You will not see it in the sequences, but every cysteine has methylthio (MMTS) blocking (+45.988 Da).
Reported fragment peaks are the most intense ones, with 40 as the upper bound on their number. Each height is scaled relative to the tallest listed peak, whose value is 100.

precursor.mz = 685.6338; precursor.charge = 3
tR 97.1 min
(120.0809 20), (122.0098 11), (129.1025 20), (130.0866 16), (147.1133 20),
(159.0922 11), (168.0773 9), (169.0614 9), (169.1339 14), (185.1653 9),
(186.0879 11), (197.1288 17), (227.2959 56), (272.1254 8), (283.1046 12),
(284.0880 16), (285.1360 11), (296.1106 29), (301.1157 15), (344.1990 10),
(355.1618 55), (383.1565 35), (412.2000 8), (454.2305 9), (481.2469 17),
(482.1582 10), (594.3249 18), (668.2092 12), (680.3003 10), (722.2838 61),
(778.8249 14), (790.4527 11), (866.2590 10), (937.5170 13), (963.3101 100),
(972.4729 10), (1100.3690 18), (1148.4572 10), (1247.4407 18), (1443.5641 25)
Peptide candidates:
1. QGDVVLPVFHPYCEECK (confidence 99%)
Modified residues: only the fixed ones
Molecular formula: C90H135N21O26S4
Precursor error: +1.3 ppm
Explained intensity: 76%
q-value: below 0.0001
Precursor neutral mass: 2053.880 Da
Residues whose order the peaks leave open: Q1-G2, P7-V8, Y12-E15
Explained peaks:
(120.0809 20) imm F, (122.0098 11) none, (129.1025 20) y(1)-H2O, (130.0866 16) y(1)-NH3, (147.1133 20) y(1),
(159.0922 11) none, (168.0773 9) b(2)-H2O, (169.0614 9) b(2)-NH3, (169.1339 14) internal PV-CO, (185.1653 9) none,
(186.0879 11) b(2), (197.1288 17) internal PV, (227.2959 56) none, (272.1254 8) internal GDV, (283.1046 12) b(3)-H2O,
(284.0880 16) b(3)-NH3, (285.1360 11) internal FH, (296.1106 29) y(2), (301.1157 15) b(3), (344.1990 10) internal PVF,
(355.1618 55) none, (383.1565 35) b(4)-NH3, (412.2000 8) none, (454.2305 9) none, (481.2469 17) b(5)-H2O,
(482.1582 10) y(7)++, (594.3249 18) b(6)-H2O, (668.2092 12) internal PYCEE, (680.3003 10) none, (722.2838 61) y(11)++,
(778.8249 14) y(12)++, (790.4527 11) b(8)-H2O, (866.2590 10) y(6), (937.5170 13) b(9)-H2O, (963.3101 100) y(7),
(972.4729 10) none, (1100.3690 18) y(8), (1148.4572 10) none, (1247.4407 18) y(9), (1443.5641 25) y(11)

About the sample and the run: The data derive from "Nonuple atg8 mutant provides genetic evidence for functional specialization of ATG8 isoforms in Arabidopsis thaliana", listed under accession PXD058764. The material is from Arabidopsis thaliana. Recorded for this sample: strain: Col-0; material: seedlings, 7-day-old; extract: streptavidin pull-down of biotinylated proteins, on-bead trypsin digest. Enzyme: trypsin. Instrument: Orbitrap Exploris 480 (fragmentation by HCD).